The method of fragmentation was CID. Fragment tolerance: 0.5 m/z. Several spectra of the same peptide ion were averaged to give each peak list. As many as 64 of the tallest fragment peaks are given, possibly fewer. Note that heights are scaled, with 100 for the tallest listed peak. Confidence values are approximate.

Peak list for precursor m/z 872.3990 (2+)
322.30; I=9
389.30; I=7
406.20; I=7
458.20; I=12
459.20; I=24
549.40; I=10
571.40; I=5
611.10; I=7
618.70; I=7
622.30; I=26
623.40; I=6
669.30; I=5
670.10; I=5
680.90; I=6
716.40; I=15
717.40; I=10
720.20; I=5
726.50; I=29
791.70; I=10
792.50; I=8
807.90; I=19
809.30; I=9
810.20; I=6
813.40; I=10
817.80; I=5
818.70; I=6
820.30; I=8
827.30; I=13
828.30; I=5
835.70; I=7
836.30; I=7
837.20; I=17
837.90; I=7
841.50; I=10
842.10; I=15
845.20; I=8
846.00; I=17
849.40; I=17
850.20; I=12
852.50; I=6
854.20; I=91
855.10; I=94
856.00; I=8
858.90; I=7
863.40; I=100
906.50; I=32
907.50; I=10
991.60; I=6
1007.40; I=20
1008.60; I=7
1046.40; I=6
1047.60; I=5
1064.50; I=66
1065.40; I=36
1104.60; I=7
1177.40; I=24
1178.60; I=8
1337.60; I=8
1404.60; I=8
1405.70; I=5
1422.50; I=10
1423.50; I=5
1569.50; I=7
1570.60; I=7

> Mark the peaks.
322.30 -> y2 +FR, 459.20 -> y3 +H, 622.30 -> y4 +Y, 849.40 -> y7 +GGL, 906.50 -> y8 +G, 1007.40 -> y9 +T, 1064.50 -> y10 +G, 1337.60 -> y12 +C(cam)L, 669.30 -> y12 2+, 726.50 -> y13 2+ +N, 807.90 -> y14 2+ +Y, 1422.50 -> b13, 1569.50 -> b14 +F, 1046.40 -> y10-H2O, 720.20 -> b6-NH3, 820.30 -> b7-H2O, 1404.60 -> b13-H2O, 863.40 -> precursor-H2O 2+, 623.40 -> y4 M+1, 907.50 -> y8 M+1, 1008.60 -> y9 M+1, 1065.40 -> y10 M+1, 1423.50 -> b13 M+1, 1570.60 -> b14 M+1

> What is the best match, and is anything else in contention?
{"EYNC(cam)LGTGGGLYHFR": "high, 99%"}

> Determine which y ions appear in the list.
y2, y3, y4, y7, y8, y9, y10, y12, y13 and y14.

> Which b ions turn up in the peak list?
b13 and b14.